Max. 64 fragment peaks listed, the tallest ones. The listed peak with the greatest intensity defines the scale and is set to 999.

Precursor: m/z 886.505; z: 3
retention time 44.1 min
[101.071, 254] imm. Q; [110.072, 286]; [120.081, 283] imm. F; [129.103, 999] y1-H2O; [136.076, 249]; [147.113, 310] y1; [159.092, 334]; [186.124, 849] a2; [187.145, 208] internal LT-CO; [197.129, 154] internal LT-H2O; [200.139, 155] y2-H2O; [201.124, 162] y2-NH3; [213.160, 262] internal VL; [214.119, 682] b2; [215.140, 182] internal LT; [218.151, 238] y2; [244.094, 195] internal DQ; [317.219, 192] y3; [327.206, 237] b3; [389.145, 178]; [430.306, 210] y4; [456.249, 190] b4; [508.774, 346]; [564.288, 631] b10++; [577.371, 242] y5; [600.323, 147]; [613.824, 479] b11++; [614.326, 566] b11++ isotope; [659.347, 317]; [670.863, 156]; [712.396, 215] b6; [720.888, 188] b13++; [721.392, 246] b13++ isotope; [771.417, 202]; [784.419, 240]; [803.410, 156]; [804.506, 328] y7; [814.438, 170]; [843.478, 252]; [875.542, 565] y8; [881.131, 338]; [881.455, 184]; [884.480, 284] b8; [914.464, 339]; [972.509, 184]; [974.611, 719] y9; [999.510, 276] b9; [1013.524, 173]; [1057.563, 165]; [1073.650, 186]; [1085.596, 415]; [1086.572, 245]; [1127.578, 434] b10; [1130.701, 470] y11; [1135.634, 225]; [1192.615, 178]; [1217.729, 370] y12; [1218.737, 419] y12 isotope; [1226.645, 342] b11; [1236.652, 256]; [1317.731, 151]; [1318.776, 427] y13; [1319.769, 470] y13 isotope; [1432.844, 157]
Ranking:
#1 NVLEKQTADQVLTSGVVANIFLVAK (99%)
Formula: C119H201N31O37
Monoisotopic mass: 2656.4800 Da
Explained intensity: 68%
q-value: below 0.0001
Source protein: Phosphoglycerate kinase (pgk, P62423)
Residues: 220-244
Organism: Methanococcus maripaludis

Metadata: The study covers Nitratidesulfovibrio vulgaris str. Hildenborough and Methanococcus maripaludis S2. Sample conditions: treatment: monoculture; material: whole cells; medium: CCMA medium, anaerobic, 37 °C; time: stationary phase. Proteins were cut into peptides with trypsin. Fragmentation: HCD; instrument: Orbitrap Exploris 480.